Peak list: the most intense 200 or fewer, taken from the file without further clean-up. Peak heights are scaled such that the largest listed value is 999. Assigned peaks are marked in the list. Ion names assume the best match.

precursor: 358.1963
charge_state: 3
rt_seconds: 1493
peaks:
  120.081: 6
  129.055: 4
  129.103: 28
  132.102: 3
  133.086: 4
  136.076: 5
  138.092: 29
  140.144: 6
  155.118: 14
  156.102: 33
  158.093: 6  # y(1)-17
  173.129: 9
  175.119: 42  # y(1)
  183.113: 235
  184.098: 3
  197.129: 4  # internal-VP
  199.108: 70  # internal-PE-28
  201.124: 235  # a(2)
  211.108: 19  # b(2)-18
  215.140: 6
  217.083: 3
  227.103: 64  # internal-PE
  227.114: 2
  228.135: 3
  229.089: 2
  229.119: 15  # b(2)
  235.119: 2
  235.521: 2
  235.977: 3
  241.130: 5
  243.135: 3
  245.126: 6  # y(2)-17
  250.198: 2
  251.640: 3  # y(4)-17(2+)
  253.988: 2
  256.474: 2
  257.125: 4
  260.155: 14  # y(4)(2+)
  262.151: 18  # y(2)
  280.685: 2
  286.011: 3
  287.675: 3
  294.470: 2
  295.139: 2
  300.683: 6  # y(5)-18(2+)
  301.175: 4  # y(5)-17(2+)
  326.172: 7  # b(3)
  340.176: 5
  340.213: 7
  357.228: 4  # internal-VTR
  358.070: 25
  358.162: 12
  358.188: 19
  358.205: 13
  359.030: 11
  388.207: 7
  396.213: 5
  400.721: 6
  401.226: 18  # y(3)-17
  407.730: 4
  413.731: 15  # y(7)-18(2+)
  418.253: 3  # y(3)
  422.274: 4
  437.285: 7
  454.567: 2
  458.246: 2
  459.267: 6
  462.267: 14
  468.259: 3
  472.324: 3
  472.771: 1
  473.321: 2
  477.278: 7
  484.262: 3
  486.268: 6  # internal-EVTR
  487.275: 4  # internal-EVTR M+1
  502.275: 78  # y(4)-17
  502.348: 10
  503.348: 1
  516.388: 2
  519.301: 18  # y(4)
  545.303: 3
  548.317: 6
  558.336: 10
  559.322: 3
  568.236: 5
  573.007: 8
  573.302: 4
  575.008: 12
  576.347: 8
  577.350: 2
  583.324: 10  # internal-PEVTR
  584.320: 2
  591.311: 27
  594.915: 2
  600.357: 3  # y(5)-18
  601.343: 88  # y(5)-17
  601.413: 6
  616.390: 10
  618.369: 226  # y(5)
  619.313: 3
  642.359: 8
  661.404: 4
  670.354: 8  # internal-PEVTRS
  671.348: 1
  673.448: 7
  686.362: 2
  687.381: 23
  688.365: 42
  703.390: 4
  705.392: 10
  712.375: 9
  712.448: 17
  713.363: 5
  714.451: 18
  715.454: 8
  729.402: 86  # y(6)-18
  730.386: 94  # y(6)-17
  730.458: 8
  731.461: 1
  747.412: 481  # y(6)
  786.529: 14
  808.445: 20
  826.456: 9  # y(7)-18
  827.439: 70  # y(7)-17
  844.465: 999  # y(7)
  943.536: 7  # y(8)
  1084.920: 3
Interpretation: EVPEVTRSR [0.99]
Modifications: none
Chemical formula: C44H77N15O16
Share of listed intensity explained: 75%
Bonds covered: 8 of 8
Species: Homo sapiens

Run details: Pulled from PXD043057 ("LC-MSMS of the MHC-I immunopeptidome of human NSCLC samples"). The sample material stems from Homo sapiens. Experimental condition: material: lung tumor tissue; clinical group: non-small cell lung carcinoma; extract: MHC class I immunoprecipitation (W6/32), eluted peptides. Protease digestion: not performed. MS instrument: orbitrap.